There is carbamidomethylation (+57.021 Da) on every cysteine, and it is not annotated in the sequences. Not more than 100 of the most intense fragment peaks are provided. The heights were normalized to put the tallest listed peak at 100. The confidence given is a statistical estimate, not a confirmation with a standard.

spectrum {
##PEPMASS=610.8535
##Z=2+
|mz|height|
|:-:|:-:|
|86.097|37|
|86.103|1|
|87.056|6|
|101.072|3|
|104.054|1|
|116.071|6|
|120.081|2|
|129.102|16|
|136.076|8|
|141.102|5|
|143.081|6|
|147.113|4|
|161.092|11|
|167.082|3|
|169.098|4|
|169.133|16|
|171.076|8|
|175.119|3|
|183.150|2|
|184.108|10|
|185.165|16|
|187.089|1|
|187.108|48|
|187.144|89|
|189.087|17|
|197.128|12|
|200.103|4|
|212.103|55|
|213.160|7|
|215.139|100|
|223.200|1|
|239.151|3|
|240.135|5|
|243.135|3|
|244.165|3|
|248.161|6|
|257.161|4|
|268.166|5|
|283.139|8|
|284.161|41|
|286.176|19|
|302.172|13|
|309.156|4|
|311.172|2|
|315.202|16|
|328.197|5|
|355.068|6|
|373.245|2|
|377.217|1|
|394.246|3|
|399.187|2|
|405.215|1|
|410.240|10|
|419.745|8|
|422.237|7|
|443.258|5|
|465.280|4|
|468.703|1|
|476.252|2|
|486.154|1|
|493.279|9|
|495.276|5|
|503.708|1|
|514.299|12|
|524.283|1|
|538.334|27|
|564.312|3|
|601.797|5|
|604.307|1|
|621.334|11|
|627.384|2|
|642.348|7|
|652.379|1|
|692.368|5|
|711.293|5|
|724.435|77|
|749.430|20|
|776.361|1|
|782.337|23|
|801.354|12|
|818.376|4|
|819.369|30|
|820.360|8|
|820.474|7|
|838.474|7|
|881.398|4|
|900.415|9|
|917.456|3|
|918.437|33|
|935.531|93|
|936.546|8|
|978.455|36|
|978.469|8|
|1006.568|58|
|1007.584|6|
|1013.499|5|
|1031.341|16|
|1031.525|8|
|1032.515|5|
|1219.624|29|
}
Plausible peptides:
1) TIAPNPIAQKPA (confidence 0.99)
Elemental formula: C55H93N15O16 | Mass error: -0.0 ppm | Share of listed intensity explained: 59% | Bond coverage: 9 of 11 | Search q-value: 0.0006 | Observed mass: 1219.692 Da | Termini: one end was not made by the enzyme | Order taken from the database: T1-I2, P11-A12
Peak labels:
* 187.11 = y2
* 315.20 = y3
* 443.26 = y4
* 514.30 = y5
* 627.38 = y6
* 724.44 = y7
* 838.47 = y8
* 419.75 = y8^2+
* 935.53 = y9
* 1006.57 = y10
* 215.14 = b2
* 286.18 = b3
* 169.10 = y2-H2O
* 495.28 = y10-NH3^2+
* 197.13 = b2-H2O
* 268.17 = b3-H2O
* 187.14 = a2
* 184.11 = internal-PN-CO
* 200.10 = internal-AQ
* 212.10 = internal-PN
* 257.16 = internal-QK
* 283.14 = internal-APN
* 309.16 = internal-PNP
* 328.20 = internal-AQK
* 410.24 = internal-PIAQ
* 422.24 = internal-PNPI
* 493.28 = internal-PNPIA
* 538.33 = internal-PIAQK
* 621.33 = internal-PNPIAQ
* 86.10 = immonium L/I
* 87.06 = immonium N
* 101.07 = immonium Q

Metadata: Species of origin: Arabidopsis thaliana. Proximity labeling (TurboID) was used to identify proteins near the glutaredoxin-like protein ROXY9/CEPD in Arabidopsis roots, to understand how CEPDs activate nitrogen starvation response genes through TGA1/TGA4 transcription factors. Roots from UBQ10:HA2-TurboID-ROXY9 lines (cepd quadruple mutant background) and a UBQ10:HA2-TurboID control line, grown under full-nutrition or full-to-low nitrogen transfer regimes, were biotin-labeled in 4 independent experiments. The sample: strain: Col-0; material: root; treatment: biotin 150 µM, 1 h; extract: streptavidin pull-down of biotinylated proteins. Protease used: trypsin. These spectra were measured on Q Exactive HF. Peaks come from MaxQuant's processed lists, in which most multiply charged fragments are given as 1+.